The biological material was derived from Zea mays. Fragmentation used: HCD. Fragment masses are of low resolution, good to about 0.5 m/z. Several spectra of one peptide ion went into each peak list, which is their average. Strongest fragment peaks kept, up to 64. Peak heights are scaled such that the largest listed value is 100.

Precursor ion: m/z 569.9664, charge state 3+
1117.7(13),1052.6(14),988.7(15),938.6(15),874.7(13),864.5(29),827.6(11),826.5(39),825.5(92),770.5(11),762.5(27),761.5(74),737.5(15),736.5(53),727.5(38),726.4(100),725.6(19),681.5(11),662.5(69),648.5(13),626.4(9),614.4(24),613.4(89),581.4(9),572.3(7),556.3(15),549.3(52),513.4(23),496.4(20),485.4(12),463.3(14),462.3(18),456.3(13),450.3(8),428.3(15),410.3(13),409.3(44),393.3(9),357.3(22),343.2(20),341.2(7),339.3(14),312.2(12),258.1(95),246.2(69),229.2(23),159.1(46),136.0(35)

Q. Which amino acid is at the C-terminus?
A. Arginine (R)

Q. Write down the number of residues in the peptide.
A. 16 residues long.

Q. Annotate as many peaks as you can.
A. 258.1 b3, 312.2 y2, 409.3 y3, 428.3 b5, 556.3 y4, 613.4 y5, 614.4 y5 13C, 726.4 y6, 727.5 y6 13C, 770.5 b8, 825.5 y7, 826.5 y7 13C, 938.6 y8, 1052.6 y9

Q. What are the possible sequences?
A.
1) AADLGVENIVIGM[Oxidation]PHR [99%]

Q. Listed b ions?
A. b3, b5 and b8.

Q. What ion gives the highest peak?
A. The peak at m/z 726.4 comes from y6, that is, the last 6 residues (IGMPHR), charge 1+.

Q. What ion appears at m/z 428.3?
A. m/z 428.3 is identified as b5, representing the first 5 residues (AADLG), charge 1+.